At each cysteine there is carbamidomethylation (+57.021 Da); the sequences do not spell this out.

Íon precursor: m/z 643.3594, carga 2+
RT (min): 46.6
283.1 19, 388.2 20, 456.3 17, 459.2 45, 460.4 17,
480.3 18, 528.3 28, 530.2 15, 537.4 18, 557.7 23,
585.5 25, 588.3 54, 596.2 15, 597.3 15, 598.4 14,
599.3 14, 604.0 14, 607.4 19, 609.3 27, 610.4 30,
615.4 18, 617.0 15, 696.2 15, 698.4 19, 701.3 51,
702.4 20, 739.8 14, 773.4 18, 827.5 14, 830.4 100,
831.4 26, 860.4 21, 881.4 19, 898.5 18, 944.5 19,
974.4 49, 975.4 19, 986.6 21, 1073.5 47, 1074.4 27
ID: VLSGVELEAVNR
Reliability: very strong
Runners-up: none
Molecular formula: C55H96N16O19
Calculated monoisotopic mass: 1284.7038 Da
Mass error: +0.4 ppm
Explained intensity: 52%
Backbone bonds with an ion: 7 of 11
Source protein: Hsc70-interacting protein (TCDM_02981, V5BUJ8)
Labelled peaks: 388.2 is y3, 456.3 is b5, 459.2 is y4, 460.4 is y4+i, 537.4 is y10^2, 588.3 is y5, 698.4 is b7, 701.3 is y6, 702.4 is y6+i, 827.5 is b8, 830.4 is y7, 831.4 is y7+i, 898.5 is b9, 986.6 is y9, 1073.5 is y10, 1074.4 is y10+i

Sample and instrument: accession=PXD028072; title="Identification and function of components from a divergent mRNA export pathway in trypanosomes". The material is from Trypanosoma cruzi Dm28c. For digestion, trypsin was used. MS used: LTQ Orbitrap XL ETD. Fragment tolerance: 0.5 m/z.